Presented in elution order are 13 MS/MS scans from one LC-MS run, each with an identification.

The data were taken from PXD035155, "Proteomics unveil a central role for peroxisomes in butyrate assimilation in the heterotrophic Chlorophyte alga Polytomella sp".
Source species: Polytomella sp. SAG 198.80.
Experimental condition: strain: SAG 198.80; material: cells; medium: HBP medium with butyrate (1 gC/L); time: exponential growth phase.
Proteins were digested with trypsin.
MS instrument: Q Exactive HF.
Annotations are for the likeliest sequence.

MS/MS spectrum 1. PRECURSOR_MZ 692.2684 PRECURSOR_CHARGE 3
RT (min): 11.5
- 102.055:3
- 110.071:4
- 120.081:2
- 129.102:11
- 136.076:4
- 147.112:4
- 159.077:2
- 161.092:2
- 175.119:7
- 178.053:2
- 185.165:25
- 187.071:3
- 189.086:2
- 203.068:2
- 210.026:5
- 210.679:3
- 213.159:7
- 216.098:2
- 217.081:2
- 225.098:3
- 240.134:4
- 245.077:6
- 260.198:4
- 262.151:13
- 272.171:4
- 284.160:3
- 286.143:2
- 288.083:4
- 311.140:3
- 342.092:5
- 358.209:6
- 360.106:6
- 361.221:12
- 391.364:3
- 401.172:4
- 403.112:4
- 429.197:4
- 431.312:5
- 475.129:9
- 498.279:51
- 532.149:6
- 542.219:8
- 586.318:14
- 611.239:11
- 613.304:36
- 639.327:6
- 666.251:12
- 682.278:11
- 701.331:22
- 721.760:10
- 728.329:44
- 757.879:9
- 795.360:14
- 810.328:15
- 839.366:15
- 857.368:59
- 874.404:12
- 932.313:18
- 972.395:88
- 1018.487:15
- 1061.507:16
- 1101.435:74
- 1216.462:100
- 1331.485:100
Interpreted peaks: 175.119 is y1+; 262.151 is y2+; 361.221 is y3+; 498.279 is y4+; 613.304 is y5+; 728.329 is y6+; 857.368 is y7+; 429.197 is y7++; 972.395 is y8+; 1101.435 is y9+; 1216.462 is y10+; 1331.485 is y11+; 666.251 is y11++; 213.159 is b2+; 839.366 is y7-H2O+; 542.219 is y9-H2O++; 721.760 is y12-H2O++; 185.165 is a2+; 217.081 is int. DE-CO; 245.077 is int. DE; 288.083 is int. GDD; 475.129 is int. DDDE; 102.055 is immonium E; 110.071 is immonium H
Candidate sequences:
- VLGDDDEDDEDEDDHVSR, probability 99%

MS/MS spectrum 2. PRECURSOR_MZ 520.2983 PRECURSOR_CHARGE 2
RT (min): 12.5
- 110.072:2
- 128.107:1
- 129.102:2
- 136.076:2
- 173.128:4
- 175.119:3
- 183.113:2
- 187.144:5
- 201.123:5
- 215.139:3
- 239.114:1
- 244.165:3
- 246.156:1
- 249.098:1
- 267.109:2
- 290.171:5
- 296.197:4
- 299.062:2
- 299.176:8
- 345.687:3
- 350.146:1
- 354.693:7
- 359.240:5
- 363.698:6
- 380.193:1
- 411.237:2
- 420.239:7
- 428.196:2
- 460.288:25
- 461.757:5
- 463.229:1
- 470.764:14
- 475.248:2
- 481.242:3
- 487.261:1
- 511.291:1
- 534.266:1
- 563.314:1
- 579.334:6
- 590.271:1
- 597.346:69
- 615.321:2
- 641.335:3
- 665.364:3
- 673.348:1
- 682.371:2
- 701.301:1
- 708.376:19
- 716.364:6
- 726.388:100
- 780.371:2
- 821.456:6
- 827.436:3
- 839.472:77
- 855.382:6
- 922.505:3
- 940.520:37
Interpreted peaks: 175.119 is y1+; 246.156 is y2+; 487.261 is y5+; 641.335 is y7+; 827.436 is y9+; 940.520 is y10+; 470.764 is y10++; 922.505 is y10-H2O+; 461.757 is y10-H2O++; 511.291 is precursor-H2O++
Candidate sequences:
- VLVSGPGPSAR, probability 90%

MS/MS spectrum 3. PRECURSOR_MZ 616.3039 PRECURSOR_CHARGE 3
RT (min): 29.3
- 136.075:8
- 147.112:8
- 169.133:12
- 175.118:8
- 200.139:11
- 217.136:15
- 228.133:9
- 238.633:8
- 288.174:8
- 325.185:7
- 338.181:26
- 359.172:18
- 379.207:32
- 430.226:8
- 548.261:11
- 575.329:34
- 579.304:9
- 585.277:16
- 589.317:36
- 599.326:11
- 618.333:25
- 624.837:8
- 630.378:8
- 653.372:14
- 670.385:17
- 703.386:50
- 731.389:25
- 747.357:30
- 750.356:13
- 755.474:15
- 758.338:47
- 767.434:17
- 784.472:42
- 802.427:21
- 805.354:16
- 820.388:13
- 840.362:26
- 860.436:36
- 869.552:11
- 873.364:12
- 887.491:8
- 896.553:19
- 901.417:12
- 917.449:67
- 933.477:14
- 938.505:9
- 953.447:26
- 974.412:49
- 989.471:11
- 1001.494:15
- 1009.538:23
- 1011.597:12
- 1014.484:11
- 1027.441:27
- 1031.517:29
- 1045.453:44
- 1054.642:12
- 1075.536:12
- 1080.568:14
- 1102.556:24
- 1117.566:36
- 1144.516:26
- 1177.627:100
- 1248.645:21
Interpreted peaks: 175.118 is y1+; 338.181 is y2+; 758.338 is y6+; 873.364 is y7+; 974.412 is y8+; 1045.453 is y9+; 1144.516 is y10+; 379.207 is b4+; 238.633 is b5++; 575.329 is b6+; 703.386 is b7+; 1027.441 is y9-H2O+; 325.185 is int. PVQ; 136.075 is immonium Y
Candidate sequences:
- HGALPVQVATDGTFDYR, probability 99%

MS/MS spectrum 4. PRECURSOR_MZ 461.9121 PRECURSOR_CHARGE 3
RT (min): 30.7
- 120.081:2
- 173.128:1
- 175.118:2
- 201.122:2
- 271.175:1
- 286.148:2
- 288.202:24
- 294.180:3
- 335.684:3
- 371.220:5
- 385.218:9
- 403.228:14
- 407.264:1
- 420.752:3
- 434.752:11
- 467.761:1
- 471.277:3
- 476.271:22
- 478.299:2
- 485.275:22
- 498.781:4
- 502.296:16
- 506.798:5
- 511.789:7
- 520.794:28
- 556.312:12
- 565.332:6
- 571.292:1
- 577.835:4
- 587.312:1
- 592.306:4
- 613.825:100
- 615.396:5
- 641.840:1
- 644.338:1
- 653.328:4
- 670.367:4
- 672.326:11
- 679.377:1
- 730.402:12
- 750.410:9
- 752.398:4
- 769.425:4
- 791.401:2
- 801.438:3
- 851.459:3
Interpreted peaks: 294.180 is y2+; 407.264 is y3+; 478.299 is y4+; 565.332 is y5+; 769.425 is y7+; 385.218 is y7++; 592.306 is y10++; 641.840 is y11++; 201.122 is b2+; 672.326 is b6+; 752.398 is y7-NH3+; 173.128 is a2+; 644.338 is a6+; 120.081 is immonium F
Candidate sequences:
- TVREEGFSALFK, probability 90%

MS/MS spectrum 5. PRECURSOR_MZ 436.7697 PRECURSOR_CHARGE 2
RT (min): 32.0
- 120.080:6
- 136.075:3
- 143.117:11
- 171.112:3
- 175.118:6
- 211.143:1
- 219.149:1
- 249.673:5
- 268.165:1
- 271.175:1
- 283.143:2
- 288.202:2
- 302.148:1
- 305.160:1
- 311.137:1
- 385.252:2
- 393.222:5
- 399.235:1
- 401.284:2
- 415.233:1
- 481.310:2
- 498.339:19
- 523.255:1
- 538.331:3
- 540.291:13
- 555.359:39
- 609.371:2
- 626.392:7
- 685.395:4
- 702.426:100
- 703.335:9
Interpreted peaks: 175.118 is y1+; 288.202 is y2+; 401.284 is y3+; 498.339 is y4+; 249.673 is y4++; 555.359 is y5+; 702.426 is y6+; 171.112 is b2+; 271.175 is y2-NH3+; 481.310 is y4-NH3+; 538.331 is y5-NH3+; 685.395 is y6-NH3+; 143.117 is a2+; 211.143 is int. PL; 268.165 is int. GPL; 302.148 is int. FGP; 415.233 is int. FGPL; 120.080 is immonium F
Candidate sequences:
- AVFGPLIR, probability 99%

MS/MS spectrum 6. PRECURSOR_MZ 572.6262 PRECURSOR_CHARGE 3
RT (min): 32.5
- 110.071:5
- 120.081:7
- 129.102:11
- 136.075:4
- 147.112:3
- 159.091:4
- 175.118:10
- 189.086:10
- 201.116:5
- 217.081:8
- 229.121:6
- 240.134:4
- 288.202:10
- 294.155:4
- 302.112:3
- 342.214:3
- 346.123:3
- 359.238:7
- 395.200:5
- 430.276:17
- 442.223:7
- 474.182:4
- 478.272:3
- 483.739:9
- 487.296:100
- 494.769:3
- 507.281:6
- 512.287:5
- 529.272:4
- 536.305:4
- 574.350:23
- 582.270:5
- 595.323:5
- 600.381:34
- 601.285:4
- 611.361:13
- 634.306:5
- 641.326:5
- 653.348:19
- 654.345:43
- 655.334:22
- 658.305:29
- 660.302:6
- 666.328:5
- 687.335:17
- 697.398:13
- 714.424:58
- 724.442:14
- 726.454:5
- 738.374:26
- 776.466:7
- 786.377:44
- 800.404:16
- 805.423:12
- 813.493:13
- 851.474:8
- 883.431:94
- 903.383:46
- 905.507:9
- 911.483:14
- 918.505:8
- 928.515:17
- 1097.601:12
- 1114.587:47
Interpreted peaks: 175.118 is y1+; 359.238 is y3+; 430.276 is y4+; 487.296 is y5+; 600.381 is y6+; 714.424 is y7+; 813.493 is y8+; 928.515 is y9+; 1114.587 is y10+; 217.081 is b2+; 346.123 is b3+; 474.182 is b4+; 903.383 is b7+; 342.214 is y3-NH3+; 697.398 is y7-NH3+; 911.483 is y9-NH3+; 189.086 is a2+; 302.112 is int. WD; 529.272 is int. KWDV; 159.091 is immonium W
Candidate sequences:
- SEEQKWDVNLGALAR, probability 98%

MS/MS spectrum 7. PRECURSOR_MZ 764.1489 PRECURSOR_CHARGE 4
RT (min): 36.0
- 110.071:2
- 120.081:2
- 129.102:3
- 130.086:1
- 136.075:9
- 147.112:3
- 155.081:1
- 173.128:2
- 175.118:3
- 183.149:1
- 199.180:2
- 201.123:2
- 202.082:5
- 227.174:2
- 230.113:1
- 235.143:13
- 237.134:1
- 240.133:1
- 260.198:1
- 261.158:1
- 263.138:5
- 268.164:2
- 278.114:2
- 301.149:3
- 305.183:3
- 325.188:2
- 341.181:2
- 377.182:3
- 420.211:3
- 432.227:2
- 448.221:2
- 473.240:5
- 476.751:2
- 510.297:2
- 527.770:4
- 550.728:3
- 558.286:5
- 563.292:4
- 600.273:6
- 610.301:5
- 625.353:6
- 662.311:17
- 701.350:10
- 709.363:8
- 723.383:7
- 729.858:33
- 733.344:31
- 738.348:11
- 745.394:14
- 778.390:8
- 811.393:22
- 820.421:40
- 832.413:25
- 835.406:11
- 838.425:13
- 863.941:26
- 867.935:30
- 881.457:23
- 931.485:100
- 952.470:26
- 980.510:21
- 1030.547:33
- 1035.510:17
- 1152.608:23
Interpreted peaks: 147.112 is y1+; 305.183 is y3+; 420.211 is y4+; 662.311 is y7+; 733.344 is y8+; 832.413 is y9+; 931.485 is y10+; 1030.547 is y11+; 820.421 is y16++; 863.941 is y17++; 263.138 is b2+; 377.182 is b3+; 448.221 is b4+; 129.102 is y1-H2O+; 130.086 is y1-NH3+; 527.770 is b10-H2O++; 563.292 is b11-H2O++; 1152.608 is b22-NH3++; 235.143 is a2+; 173.128 is int. LS-CO; 201.123 is int. LS; 230.113 is int. SAA; 237.134 is int. HV; 261.158 is int. IF; 278.114 is int. YN; 325.188 is int. PVQ; 473.240 is int. PIFD; 610.301 is int. PIFDH; 709.363 is int. PIFDHV; 110.071 is immonium H; 120.081 is immonium F; 136.075 is immonium Y
Candidate sequences:
- VYNAGRPVQSAALSPIFDHVVVAGGQDASK, probability 90%

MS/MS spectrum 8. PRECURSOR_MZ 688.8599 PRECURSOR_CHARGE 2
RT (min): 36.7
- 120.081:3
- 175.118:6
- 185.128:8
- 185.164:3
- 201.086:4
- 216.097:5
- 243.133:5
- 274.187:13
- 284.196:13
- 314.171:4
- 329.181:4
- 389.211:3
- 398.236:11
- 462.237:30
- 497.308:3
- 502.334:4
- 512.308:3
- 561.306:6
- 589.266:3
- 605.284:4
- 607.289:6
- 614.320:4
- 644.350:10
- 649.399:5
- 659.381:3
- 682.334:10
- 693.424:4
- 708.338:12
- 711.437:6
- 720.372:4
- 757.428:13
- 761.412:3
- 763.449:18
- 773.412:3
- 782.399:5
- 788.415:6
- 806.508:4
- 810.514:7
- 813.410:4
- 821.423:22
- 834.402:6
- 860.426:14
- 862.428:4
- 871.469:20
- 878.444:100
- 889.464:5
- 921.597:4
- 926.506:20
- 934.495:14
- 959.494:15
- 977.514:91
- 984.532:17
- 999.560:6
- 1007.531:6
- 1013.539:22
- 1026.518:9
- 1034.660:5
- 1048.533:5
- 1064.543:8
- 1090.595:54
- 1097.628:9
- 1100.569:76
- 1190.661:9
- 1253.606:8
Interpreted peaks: 462.237 is y4+; 561.306 is y5+; 708.338 is y6+; 821.423 is y7+; 201.086 is b2+; 314.171 is b3+; 398.236 is y4-CH4SO+; 497.308 is y5-CH4SO+; 757.428 is y7-CH4SO+
Candidate sequences:
- EALELLM[+15.9949]VPM[+15.9949]AK, probability 90%

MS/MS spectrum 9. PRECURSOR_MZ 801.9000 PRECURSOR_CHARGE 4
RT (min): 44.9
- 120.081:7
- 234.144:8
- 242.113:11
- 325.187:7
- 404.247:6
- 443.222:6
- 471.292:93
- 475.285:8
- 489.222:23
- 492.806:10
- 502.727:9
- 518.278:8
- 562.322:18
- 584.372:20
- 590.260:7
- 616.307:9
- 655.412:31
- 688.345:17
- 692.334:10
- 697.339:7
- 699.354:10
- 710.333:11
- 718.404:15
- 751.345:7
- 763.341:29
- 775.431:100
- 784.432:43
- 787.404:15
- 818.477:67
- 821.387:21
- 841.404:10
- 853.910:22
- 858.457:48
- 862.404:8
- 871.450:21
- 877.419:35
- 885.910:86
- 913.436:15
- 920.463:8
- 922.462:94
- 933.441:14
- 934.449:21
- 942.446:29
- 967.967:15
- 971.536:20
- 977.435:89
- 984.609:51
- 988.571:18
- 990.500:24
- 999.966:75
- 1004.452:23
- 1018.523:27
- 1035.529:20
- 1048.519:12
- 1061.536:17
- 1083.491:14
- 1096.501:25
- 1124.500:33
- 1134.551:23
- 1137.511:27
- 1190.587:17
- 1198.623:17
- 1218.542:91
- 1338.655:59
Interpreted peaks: 471.292 is y4+; 584.372 is y5+; 655.412 is y6+; 818.477 is y7+; 988.571 is y9+; 688.345 is b6+; 787.404 is b7+; 821.387 is b15++; 885.910 is b16++; 942.446 is b17++; 999.966 is b18++; 1137.511 is b21++; 971.536 is y9-NH3+; 933.441 is b17-H2O++; 325.187 is int. IPN; 120.081 is immonium F
Candidate sequences:
- M[+15.9949]KNNAIVGNIGHFDNEIDM[+15.9949]AGLYAIPNIK, probability 90%

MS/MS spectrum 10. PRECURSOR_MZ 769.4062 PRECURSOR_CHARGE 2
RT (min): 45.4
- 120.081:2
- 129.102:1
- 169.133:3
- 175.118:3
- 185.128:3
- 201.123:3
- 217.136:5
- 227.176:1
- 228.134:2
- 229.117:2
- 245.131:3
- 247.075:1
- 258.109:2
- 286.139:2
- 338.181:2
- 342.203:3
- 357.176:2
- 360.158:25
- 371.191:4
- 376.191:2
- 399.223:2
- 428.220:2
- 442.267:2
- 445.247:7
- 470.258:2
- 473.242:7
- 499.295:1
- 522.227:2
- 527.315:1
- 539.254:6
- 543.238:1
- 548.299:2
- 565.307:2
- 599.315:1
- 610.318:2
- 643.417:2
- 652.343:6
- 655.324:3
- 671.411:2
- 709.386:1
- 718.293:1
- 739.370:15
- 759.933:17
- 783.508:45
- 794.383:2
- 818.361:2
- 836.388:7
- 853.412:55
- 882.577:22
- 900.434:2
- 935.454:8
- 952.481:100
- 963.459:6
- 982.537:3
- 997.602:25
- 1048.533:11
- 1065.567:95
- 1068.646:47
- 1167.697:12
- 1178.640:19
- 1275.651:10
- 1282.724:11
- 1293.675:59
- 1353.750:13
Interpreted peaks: 175.118 is y1+; 376.191 is y3+; 539.254 is y4+; 652.343 is y5+; 739.370 is y6+; 853.412 is y7+; 952.481 is y8+; 1065.567 is y9+; 1178.640 is y10+; 1293.675 is y11+; 245.131 is b2+; 360.158 is b3+; 473.242 is b4+; 522.227 is y4-NH3+; 836.388 is y7-NH3+; 935.454 is y8-NH3+; 1048.533 is y9-NH3+; 217.136 is a2+; 445.247 is a4+; 201.123 is int. SL; 227.176 is int. II; 229.117 is int. DI; 247.075 is int. MD; 342.203 is int. DII
Candidate sequences:
- LMDIIVNSLYSNR, probability 99%
Probable second peptide in the scan: LAADVADVPTLIIAR [z=2] - 185.128 is b2+; 371.191 is b4+; 470.258 is b5+; 783.508 is y7+; 882.577 is y8+; 997.602 is y9+; 1167.697 is y11+; 1282.724 is y12+

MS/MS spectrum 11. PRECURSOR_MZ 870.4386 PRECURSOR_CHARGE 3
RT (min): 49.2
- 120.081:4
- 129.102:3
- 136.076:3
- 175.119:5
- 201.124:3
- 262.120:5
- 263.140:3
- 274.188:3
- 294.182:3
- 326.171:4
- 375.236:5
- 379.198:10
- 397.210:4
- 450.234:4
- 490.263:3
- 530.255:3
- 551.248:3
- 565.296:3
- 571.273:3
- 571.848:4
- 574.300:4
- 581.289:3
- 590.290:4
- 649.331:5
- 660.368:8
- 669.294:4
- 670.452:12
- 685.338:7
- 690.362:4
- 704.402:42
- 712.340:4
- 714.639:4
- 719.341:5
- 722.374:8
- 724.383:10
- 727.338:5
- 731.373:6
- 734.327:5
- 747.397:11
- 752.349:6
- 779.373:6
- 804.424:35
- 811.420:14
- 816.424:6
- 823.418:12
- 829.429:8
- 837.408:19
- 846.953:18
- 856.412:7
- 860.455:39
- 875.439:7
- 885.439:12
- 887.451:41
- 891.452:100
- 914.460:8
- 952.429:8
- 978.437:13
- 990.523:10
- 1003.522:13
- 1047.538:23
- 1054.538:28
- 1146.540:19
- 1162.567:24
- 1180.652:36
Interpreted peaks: 175.119 is y1+; 375.236 is y3+; 490.263 is y4+; 660.368 is y6+; 747.397 is y7+; 804.424 is y8+; 891.452 is y9+; 990.523 is y10+; 1047.538 is y11+; 1162.567 is y12+; 263.140 is b2+; 752.349 is b7+; 734.327 is b7-H2O+; 1146.540 is b11-H2O+; 326.171 is int. PLD; 136.076 is immonium Y
Candidate sequences:
- YVSATTEPLDSLGLDGVSGSGLDLSR, probability 90%

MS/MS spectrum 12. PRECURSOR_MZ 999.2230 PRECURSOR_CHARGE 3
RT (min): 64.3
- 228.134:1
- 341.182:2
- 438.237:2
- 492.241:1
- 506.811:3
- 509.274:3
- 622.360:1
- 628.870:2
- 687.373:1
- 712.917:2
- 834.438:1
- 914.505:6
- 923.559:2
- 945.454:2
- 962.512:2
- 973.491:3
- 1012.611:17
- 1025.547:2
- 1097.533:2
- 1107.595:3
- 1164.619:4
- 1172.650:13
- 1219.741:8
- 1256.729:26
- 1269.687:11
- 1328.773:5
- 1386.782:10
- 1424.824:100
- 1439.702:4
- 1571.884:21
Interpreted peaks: 1012.611 is y9+; 506.811 is y9++; 1256.729 is y11+; 628.870 is y11++; 1424.824 is y13+; 712.917 is y13++; 1571.884 is y14+; 341.182 is b3+; 438.237 is b4+; 509.274 is b5+; 622.360 is b6+; 492.241 is b5-NH3+; 962.512 is b10-H2O+; 1164.619 is b12-H2O+; 228.134 is int. IN
Candidate sequences:
- [+42.0106]-AINPALVTTGTTELFPAPFPGESILLKR, probability 90%

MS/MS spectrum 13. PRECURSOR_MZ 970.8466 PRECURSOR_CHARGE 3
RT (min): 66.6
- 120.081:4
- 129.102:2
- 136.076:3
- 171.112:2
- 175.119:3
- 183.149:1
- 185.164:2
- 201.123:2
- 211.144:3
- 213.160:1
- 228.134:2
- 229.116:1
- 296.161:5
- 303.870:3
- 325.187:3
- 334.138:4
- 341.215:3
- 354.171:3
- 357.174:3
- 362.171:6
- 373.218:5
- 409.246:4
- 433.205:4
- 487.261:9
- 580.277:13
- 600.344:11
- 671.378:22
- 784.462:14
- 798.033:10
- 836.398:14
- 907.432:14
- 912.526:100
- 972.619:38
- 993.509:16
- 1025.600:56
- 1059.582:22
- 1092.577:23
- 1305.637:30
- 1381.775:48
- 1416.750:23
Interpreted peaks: 175.119 is y1+; 373.218 is y3+; 487.261 is y4+; 600.344 is y5+; 671.378 is y6+; 784.462 is y7+; 912.526 is y9+; 1025.600 is y10+; 1381.775 is y13+; 362.171 is b3+; 433.205 is b4+; 580.277 is b5+; 171.112 is int. LG; 185.164 is int. VL-CO; 201.123 is int. VE-CO; 213.160 is int. VL; 228.134 is int. LN; 229.116 is int. VE; 296.161 is int. PPT; 325.187 is int. INP; 334.138 is int. DFA; 341.215 is int. QVL; 357.174 is int. VEQ; 409.246 is int. PPTL; 120.081 is immonium F
Candidate sequences:
- VDFAFVDPPTLNNVEQVLGAIAINPTR, probability 90%